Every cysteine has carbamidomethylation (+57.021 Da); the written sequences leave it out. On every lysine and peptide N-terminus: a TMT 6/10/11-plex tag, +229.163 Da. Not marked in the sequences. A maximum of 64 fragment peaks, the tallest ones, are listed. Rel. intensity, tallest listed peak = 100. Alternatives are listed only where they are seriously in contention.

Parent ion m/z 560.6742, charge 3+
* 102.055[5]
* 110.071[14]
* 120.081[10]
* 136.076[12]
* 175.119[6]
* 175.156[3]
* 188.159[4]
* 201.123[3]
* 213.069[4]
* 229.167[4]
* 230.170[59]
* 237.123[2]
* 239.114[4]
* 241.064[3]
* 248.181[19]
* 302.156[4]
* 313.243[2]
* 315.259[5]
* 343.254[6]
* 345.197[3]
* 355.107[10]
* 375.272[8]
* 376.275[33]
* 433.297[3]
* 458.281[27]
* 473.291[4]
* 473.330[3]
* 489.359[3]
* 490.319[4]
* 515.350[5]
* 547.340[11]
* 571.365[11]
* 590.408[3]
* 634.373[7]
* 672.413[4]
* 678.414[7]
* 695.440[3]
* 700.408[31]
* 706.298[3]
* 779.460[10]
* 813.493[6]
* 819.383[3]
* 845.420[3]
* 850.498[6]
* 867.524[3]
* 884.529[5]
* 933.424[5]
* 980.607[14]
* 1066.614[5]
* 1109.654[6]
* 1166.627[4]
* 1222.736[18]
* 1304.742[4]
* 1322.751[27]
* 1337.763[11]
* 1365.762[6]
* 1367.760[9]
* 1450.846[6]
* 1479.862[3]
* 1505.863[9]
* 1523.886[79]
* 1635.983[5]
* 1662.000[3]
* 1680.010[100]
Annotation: 376.275 [y1 +K] | 695.440 [y3 +YR] | 867.524 [y5 +AT] | 980.607 [y6 +I] | 1109.654 [y7 +E] | 1222.736 [y8 +I] | 1337.763 [y9 +D] | 343.254 [b1 +L] | 458.281 [b2 +D] | 571.365 [b3 +I] | 700.408 [b4 +E] | 813.493 [b5 +I] | 884.529 [b6 +A] | 1304.742 [b9 +TYR] | 515.350 [y2-NH3] | 678.414 [y3-NH3] | 779.460 [y4-NH3] | 850.498 [y5-NH3] | 315.259 [a1] | 672.413 [a4] | 1680.010 [prec] | 102.055 [imm E] | 136.076 [imm Y] | 230.170 [whole tag]
Rank 1: LDIEIATYRK - high
Modified residues: only the fixed ones
Elemental formula: C71[13C]8H132N16[15N]2O21
Share of listed intensity explained: 56%
Bond coverage: 8 of 9
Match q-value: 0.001

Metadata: Material from Homo sapiens was analysed. Experimental condition: material: esophageal biopsy; multiplexed: Barrett's esophagus, paired adjacent normal and non-Barrett's control biopsies. Digestion of the proteins employed trypsin. Acquisition was done on Q Exactive HF-X. Multiply charged fragments may be listed at their singly charged m/z, since the data were charge-deconvoluted.